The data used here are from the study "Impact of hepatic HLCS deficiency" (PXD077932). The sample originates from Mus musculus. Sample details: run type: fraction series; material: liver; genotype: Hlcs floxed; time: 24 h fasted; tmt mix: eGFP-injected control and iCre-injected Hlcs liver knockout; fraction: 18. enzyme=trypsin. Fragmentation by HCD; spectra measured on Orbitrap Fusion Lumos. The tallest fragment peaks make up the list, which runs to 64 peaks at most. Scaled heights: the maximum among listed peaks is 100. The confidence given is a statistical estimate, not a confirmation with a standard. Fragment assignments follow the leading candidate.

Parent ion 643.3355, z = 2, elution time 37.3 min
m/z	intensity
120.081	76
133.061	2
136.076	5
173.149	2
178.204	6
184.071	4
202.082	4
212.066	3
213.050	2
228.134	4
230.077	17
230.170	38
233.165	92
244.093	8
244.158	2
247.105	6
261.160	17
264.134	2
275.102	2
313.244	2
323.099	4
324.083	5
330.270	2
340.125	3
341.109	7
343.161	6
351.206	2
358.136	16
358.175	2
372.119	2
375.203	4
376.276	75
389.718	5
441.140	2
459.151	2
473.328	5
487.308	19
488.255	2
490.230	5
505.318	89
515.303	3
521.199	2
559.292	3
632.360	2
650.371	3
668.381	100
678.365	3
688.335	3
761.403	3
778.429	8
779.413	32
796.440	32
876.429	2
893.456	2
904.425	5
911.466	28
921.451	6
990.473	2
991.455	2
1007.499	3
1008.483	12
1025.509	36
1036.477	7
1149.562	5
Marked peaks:
mz,ion
376.28,y1
505.32,y2
668.38,y3
796.44,y4
911.47,y5
1025.51,y6
261.16,b2
375.20,b3
490.23,b4
487.31,y2-H2O
650.37,y3-H2O
778.43,y4-H2O
779.41,y4-NH3
389.72,y4-H2O++
893.46,y5-H2O
1007.50,y6-H2O
1008.48,y6-NH3
358.18,b3-NH3
233.17,a2
202.08,internal-ND-CO
228.13,internal-IN
230.08,internal-ND
244.09,internal-DQ
343.16,internal-IND
358.14,internal-NDQ
521.20,internal-NDQY
120.08,immonium F
136.08,immonium Y
230.17,intact tag
Possible sequences: {"FINDQYEK[+229.1629]": 0.99}
Formula: C56[13C]4H89N12[15N]O18
Explained intensity: 87%
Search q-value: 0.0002
Protein match: Septin-9 (Septin9, Q80UG5)
Position in protein: 380-387
Protein's organism: Mus musculus
Precursor neutral mass: 1284.656 Da